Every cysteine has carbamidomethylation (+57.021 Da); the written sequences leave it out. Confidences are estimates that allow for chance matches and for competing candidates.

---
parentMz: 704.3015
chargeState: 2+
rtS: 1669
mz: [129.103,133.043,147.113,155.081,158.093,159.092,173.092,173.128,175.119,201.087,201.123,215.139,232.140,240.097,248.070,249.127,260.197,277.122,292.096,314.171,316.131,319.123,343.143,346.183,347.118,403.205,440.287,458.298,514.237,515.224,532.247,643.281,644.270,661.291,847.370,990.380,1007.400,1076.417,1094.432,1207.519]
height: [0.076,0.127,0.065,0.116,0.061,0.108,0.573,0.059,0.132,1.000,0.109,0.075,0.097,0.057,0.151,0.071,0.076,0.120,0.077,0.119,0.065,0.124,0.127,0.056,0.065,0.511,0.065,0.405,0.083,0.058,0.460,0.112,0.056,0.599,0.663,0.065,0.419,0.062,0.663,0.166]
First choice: AELSCWEEGNGR
Confidence in the match: 0.99
Close rivals: none close
Modifications: only the fixed ones
Precursor error: -0.0 ppm
Cleavages seen: 10 of 11
Assigned peaks: 133.043 [immonium C(cam)], 158.093 [y1-NH3], 159.092 [immonium W], 173.092 [a2], 173.128 [internal-LS-CO], 175.119 [y1], 201.087 [b2], 201.123 [internal-LS], 232.140 [y2], 248.070 [internal-SC], 314.171 [b3], 316.131 [internal-WE], 319.123 [internal-CW-CO], 346.183 [y3], 347.118 [internal-CW], 403.205 [y4], 514.237 [y5-H2O], 515.224 [y5-NH3], 532.247 [y5], 643.281 [y6-H2O], 644.270 [y6-NH3], 661.291 [y6], 847.370 [y7], 990.380 [y8-NH3], 1007.400 [y8], 1076.417 [y9-H2O], 1094.432 [y9], 1207.519 [y10]

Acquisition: Sample details: run type: standard. Fragmentation = HCD. Source: synthetic peptides.